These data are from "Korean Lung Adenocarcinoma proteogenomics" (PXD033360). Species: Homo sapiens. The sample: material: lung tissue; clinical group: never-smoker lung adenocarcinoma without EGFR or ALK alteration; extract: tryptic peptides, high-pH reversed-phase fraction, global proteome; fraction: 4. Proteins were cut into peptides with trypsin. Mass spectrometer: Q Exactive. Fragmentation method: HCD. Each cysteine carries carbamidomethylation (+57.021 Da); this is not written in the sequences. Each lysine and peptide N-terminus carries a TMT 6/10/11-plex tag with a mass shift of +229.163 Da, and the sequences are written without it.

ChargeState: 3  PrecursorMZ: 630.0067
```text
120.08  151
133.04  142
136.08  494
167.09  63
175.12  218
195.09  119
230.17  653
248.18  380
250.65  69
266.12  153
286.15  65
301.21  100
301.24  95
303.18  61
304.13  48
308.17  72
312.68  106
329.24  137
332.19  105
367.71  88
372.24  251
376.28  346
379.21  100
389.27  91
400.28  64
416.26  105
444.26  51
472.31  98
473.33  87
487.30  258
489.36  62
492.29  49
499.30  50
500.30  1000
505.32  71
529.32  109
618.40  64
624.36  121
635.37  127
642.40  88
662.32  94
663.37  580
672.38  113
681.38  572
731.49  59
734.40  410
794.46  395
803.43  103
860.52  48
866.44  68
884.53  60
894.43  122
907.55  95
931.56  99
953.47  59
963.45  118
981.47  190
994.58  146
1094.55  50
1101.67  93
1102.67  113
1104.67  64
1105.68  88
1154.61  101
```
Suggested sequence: AAQYACSLLGHALQR (prob. 99%)
Elemental formula: C79[13C]4H135N24[15N]O23S
Calculated mass: 1886.9988 Da
Precursor mass error: -0.3 ppm
Matched intensity: 70%
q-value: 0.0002
Order taken from the database: none
Peaks accounted for: [(175.12, "y1 +R"), (303.18, "y2 +Q"), (416.26, "y3 +L"), (487.30, "y4 +A"), (624.36, "y5 +H"), (312.68, "y5 2+"), (681.38, "y6 +G"), (794.46, "y7 +L"), (907.55, "y8 +L"), (994.58, "y9 +S"), (1154.61, "y10 +C"), (301.21, "b1 +A"), (372.24, "b2 +A"), (500.30, "b3 +Q"), (663.37, "b4 +Y"), (734.40, "b5 +A"), (894.43, "b6 +C"), (981.47, "b7 +S"), (1094.55, "b8 +L"), (286.15, "y2-NH3"), (963.45, "b7-H2O"), (472.31, "a3"), (635.37, "a4"), (866.44, "a6"), (953.47, "a7"), (167.09, "internal GH-CO"), (195.09, "internal GH"), (266.12, "internal GHA"), (308.17, "internal LGH"), (379.21, "internal LGHA"), (133.04, "imm(C(cam))"), (136.08, "imm(Y)"), (230.17, "cleaved tag")]
Likely interfering peptide: VAELLEK (2+, m/z 630.40): y1 376.28, b2 400.28, y2 505.32, b3 529.32, y3 618.40, b4 642.40, y4 731.49, b6 884.53, y6 931.56